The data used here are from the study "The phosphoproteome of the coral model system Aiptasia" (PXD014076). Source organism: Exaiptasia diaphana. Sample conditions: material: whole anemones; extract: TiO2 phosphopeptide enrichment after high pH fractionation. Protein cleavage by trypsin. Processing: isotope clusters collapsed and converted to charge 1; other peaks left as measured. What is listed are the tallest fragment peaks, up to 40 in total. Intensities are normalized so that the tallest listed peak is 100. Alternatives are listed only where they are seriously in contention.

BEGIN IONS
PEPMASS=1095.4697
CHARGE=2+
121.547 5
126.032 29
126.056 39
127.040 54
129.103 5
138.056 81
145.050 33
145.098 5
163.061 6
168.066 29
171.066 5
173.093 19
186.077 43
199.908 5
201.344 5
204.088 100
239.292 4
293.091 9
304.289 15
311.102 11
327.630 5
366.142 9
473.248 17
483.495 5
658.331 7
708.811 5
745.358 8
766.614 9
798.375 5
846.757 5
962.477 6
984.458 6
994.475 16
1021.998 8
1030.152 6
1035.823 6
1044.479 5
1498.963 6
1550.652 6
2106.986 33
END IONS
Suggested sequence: not identified
Measured neutral mass: 2188.925 Da